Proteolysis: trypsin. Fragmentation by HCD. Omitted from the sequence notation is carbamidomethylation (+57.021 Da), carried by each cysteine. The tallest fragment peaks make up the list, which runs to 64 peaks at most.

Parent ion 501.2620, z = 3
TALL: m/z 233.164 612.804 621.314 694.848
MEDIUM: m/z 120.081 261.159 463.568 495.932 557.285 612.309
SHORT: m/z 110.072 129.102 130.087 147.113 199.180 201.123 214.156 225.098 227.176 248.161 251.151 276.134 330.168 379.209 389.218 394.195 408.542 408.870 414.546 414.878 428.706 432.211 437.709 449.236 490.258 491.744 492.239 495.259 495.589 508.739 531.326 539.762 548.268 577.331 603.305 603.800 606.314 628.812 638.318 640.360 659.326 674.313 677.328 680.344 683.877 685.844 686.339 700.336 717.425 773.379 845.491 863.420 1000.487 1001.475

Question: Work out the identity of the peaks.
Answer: 147.11 y1, 248.16 y2, 449.24 y4, 577.33 y5, 863.42 y8, 432.21 y8++, 1000.49 y9, 557.29 y10++, 621.31 y11++, 414.55 y11+++, 694.85 y12++, 463.57 y12+++, 261.16 b2, 389.22 b3, 129.10 y1-H2O, 130.09 y1-NH3, 612.31 y11-H2O++, 612.80 y11-NH3++, 685.84 y12-H2O++, 686.34 y12-NH3++, 233.16 a2, 495.26 p-H2O+++, 495.59 p-NH3+++, 251.15 internal-IH, 276.13 internal-FQ, 379.21 internal-QIH, 110.07 imm H, 120.08 imm F, 414.88 y11+++ M+1

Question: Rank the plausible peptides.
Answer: LFQIHGNDKSNTK, 0.99